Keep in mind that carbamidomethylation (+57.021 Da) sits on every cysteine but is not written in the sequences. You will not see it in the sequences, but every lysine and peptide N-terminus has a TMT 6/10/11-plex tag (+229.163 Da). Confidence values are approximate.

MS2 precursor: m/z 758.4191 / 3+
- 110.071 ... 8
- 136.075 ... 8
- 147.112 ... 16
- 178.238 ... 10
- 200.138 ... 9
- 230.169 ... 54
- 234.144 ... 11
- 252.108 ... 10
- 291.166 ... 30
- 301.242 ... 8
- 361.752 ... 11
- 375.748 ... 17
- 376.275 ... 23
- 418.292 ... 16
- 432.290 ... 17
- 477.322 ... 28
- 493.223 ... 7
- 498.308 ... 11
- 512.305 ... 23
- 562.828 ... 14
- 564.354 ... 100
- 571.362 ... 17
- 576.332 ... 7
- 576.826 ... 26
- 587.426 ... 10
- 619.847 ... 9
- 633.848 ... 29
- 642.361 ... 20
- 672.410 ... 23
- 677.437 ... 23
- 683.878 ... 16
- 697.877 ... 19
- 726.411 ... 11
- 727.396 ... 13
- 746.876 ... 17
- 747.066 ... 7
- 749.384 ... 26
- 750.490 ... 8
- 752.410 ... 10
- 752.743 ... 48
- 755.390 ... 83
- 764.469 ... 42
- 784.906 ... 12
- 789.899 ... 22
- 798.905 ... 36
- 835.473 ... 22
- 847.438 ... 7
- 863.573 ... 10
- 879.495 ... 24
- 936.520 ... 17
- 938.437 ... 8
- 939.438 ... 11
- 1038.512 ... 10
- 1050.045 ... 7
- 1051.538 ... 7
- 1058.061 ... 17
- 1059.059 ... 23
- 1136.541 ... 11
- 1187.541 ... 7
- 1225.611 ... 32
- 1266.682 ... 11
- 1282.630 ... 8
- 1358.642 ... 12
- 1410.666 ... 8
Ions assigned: y1 = 376.275, y2 = 477.322, y3 = 564.354, y4 = 677.437, y5 = 764.469, y6 = 879.495, y10 = 1410.666, b1 = 587.426, b2 = 750.490, b2++ = 375.748, b3 = 863.573, b3++ = 432.290, b4++ = 512.305, b5++ = 576.826, b6 = 1266.682, b6++ = 633.848, b7++ = 697.877, b8++ = 755.390, b9++ = 798.905, b8-NH3++ = 746.876, b9-H2O++ = 789.899, p-H2O+++ = 752.410, p-NH3+++ = 752.743, imm. Y = 136.075, intact tag = 230.169
Candidates, best first: {"KYICENQDSISTK": "very high"}
PTMs: only the fixed ones | Precursor error: +0.6 ppm | Intensity explained: 57% | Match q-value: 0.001 | Protein's organism: Felis catus | Measured neutral mass: 2272.235 Da

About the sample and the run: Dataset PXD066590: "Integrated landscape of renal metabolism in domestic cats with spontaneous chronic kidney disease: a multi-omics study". Species of origin: Felis catus. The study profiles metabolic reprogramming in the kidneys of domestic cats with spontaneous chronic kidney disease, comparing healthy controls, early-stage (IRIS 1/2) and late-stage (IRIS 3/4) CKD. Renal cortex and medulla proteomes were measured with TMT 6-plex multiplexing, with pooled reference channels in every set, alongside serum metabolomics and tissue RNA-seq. The sample: material: kidney cortex. Proteins were proteolysed with trypsin. Spectra were acquired on Orbitrap Fusion Lumos.